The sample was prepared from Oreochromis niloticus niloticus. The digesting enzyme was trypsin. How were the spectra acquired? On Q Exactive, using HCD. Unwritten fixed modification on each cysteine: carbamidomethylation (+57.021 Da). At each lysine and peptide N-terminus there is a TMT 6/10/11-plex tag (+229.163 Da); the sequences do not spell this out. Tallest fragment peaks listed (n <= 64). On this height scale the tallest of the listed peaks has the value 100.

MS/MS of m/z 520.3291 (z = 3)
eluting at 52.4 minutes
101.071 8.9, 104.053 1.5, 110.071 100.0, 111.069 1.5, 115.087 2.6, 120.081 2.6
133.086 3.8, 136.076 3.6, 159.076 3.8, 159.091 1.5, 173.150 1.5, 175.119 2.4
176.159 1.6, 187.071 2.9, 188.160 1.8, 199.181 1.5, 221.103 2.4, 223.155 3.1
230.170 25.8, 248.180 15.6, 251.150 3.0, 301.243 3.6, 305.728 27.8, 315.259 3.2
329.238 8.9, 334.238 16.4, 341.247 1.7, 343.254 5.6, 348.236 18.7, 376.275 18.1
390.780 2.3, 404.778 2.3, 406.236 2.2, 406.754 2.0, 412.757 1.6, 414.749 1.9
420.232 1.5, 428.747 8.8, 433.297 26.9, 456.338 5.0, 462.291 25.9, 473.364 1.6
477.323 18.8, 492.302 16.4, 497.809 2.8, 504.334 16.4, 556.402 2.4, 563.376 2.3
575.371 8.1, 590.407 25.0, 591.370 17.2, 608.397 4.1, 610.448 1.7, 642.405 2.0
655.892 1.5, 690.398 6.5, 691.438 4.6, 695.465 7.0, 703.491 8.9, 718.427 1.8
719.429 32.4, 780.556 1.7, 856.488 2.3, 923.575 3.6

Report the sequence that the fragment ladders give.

At charge 3+, a precursor m/z of 520.3291 gives a neutral mass of 1557.965 Da.

The y series is read from the C-terminus and starts from water plus a proton (19.018):
y1 376.275: +357.257 = K(+229.16)
y2 477.323: +101.048 = T
y3 590.407: +113.084 = L/I
y4 703.491: +113.084 = L/I
From the final y ion to the full peptide (MH+): 855.48 = a gap of unknown composition

b series read N-terminus first; origin at a proton (1.007):
b1 329.238: +328.231 = V with the terminal +229.16
b2 492.302: +163.064 = Y
b3 591.370: +99.068 = V
b4 719.429: +128.059 = Q
b5 856.488: +137.059 = H

We match the spectrum to VYVQHLLTK, calculated mass 1557.965 Da. Note that the steps do not separate L from I.

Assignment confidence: 99%
Peaks accounted for: 110.071 imm(H), 719.429 b4, 230.170 whole tag, 590.407 y3, 477.323 y2, 376.275 y1, 591.370 b3, 492.302 b2, 329.238 b1, 101.071 imm(Q), 703.491 y4, 428.747 b5²⁺, 691.438 a4, 136.076 imm(Y), 301.243 a1, 223.155 internal HL-CO, 251.150 internal HL, 856.488 b5, 563.376 a3, 420.232 b5-NH3²⁺